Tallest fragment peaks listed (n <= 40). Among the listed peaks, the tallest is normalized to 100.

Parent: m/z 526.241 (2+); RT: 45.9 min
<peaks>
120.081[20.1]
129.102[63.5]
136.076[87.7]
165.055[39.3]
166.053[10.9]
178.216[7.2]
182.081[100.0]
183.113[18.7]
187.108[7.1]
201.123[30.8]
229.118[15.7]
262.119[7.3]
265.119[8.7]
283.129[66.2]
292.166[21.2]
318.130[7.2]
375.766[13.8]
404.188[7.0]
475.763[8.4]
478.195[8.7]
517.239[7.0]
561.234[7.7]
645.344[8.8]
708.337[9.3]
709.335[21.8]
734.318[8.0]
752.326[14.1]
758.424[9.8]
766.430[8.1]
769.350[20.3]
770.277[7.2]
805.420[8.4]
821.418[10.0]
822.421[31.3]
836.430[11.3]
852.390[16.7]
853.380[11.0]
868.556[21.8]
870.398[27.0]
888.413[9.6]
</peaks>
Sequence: YKFNSETY, 98%
Elemental formula: C49H66N10O16; Share of listed intensity explained: 53%; Bond coverage: 4 of 7; Precursor neutral mass: 1050.467 Da; Stretches of unproven order: F3-E6
Annotated peaks:
<peaks>
120.081[20.1] imm. F
129.102[63.5] ?
136.076[87.7] imm. Y
165.055[39.3] ?
166.053[10.9] ?
178.216[7.2] ?
182.081[100.0] y1
183.113[18.7] ?
187.108[7.1] ?
201.123[30.8] ?
229.118[15.7] ?
262.119[7.3] FN internal
265.119[8.7] y2-H2O
283.129[66.2] y2
292.166[21.2] b2
318.130[7.2] SET internal
375.766[13.8] ?
404.188[7.0] ?
475.763[8.4] ?
478.195[8.7] FNSE internal
517.239[7.0] prec-H2O²⁺
561.234[7.7] ?
645.344[8.8] ?
708.337[9.3] ?
709.335[21.8] ?
734.318[8.0] ?
752.326[14.1] b6-NH3
758.424[9.8] ?
766.430[8.1] ?
769.350[20.3] b6
770.277[7.2] ?
805.420[8.4] ?
821.418[10.0] ?
822.421[31.3] ?
836.430[11.3] ?
852.390[16.7] b7-H2O
853.380[11.0] b7-NH3
868.556[21.8] ?
870.398[27.0] b7
888.413[9.6] y7
</peaks>

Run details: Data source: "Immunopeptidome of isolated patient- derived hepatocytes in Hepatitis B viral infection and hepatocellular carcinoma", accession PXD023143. The sample material stems from Homo sapiens. Recorded for this sample: extract: HLA-I bound peptides (immunoprecipitation). The peptides under study were measured in the absence of a protease digestion step. How were the spectra acquired? On Orbitrap Fusion Lumos, using HCD.